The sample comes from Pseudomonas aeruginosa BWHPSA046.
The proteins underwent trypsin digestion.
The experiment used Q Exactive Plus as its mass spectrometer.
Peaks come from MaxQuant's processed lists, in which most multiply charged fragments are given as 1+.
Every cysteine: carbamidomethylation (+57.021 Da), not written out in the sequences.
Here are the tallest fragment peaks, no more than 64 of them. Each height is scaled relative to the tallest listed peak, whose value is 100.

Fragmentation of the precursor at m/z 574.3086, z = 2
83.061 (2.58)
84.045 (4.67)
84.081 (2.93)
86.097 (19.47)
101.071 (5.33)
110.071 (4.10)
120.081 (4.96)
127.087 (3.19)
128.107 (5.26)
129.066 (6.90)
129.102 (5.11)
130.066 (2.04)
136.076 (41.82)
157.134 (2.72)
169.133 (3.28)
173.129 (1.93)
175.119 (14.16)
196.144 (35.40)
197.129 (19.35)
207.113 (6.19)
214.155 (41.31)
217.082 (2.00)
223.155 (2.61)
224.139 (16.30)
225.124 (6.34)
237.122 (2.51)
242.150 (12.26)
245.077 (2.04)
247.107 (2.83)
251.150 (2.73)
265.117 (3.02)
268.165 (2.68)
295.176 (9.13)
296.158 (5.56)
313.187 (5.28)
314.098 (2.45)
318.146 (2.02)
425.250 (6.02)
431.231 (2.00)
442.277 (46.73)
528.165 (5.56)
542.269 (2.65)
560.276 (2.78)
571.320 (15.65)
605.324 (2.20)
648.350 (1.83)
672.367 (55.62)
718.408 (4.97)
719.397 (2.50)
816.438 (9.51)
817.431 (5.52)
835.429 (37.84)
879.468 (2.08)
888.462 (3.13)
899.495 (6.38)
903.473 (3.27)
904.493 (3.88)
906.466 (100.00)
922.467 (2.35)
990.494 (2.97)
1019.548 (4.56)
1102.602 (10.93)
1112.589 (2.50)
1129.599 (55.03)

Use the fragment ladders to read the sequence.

Given a precursor m/z of 574.3086 and a charge of 2+, the neutral mass equals 1146.603 Da.

The y series goes from the C-terminus, and its starting value is water plus a proton (19.018):
y1 175.119: +156.101 = R
y? 442.277: +267.158 = a gap, not read here
y? 571.320: +129.043 = E
y? 672.367: +101.047 = T
y? 835.429: +163.062 = Y
y? 906.466: +71.037 = A
y? 1019.548: +113.082 = L/I
Gap from the last y ion to MH+: 128.06 = Q

b ladder from the N-terminus, baseline proton = 1.007:
b2 242.150: +241.143 = a gap (could be L/I + Q, in either order)
b3 313.187: +71.037 = A

From these steps alone: QLAYTE<267.158>R. L stands for leucine or isoleucine, which have the same mass.

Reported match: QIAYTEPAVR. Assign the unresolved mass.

267.158 Da is PAV, whose residues add up to 267.158.
Peptide mass: 1146.603 Da (calculated).

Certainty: confident
Peak annotations: 906.466 is y8; 672.367 is y6; 442.277 is y4; 136.076 is imm. Y; 214.155 is a2; 835.429 is y7; 86.097 is imm. L/I; 224.139 is b2-H2O; 571.320 is y5; 175.119 is y1; 242.150 is b2; 295.176 is b3-H2O; 225.124 is b2-NH3; 425.250 is y4-NH3; 296.158 is b3-NH3; 101.071 is a1; 313.187 is b3; 84.045 is imm. E-H2O; 1019.548 is y9; 888.462 is y8-H2O; 265.117 is internal YT; 247.107 is internal YT-H2O; 560.276 is b5-NH3; 268.165 is internal PAV; 237.122 is internal YT-CO